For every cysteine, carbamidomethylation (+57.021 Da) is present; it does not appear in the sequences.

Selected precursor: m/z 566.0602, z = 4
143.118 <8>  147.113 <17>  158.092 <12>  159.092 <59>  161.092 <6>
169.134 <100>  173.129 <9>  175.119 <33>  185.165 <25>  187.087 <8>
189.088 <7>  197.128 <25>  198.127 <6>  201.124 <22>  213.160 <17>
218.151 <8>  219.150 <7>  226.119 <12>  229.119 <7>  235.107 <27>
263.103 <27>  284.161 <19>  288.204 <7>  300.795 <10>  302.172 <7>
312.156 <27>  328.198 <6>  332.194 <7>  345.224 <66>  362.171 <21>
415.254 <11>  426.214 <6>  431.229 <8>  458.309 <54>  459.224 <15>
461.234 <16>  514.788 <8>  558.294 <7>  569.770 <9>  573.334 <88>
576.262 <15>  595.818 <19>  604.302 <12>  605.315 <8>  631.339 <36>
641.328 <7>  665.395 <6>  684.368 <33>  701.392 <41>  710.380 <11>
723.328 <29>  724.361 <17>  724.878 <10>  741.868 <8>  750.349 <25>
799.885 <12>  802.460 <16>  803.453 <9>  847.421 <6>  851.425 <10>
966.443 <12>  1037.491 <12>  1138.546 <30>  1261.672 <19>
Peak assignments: 158.092 -> y1-NH3, 159.092 -> imm(W), 161.092 -> a2, 175.119 -> y1, 189.088 -> b2, 201.124 -> int(DL-CO), 226.119 -> int(PQ), 229.119 -> int(DL), 235.107 -> int(YA), 284.161 -> b3-H2O, 288.204 -> y2, 302.172 -> b3, 328.198 -> y3-NH3, 345.224 -> y3, 415.254 -> b4, 458.309 -> y4, 573.334 -> y5, 595.818 -> b10++, 631.339 -> b11++, 665.395 -> b6, 684.368 -> y6-NH3, 701.392 -> y6, 802.460 -> b7, 1261.672 -> b11
Proposed peptides:
#1 STLLIHHPQYAWLQDLGLR (99%)
Molecular formula: C105H161N29O27; Matched intensity: 49%; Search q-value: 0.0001; From protein: Alpha-aminoadipic semialdehyde dehydrogenase (Aldh7a1, Q64057); Residues: 30-48; Measured neutral mass: 2260.212 Da; Stretches of unproven order: S1-T2, I5-H6, P8-Y10, W12-L13

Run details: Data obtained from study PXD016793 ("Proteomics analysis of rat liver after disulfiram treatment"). Species of origin: Rattus norvegicus. The sample: strain: Sprague-Dawley; material: liver; treatment: none (standard diet alone); dose: 0 mg/kg body weight; medium: standard diet; time: 12 weeks. Proteolysis: trypsin. The instrument in this experiment was Q Exactive; ions were fragmented by HCD.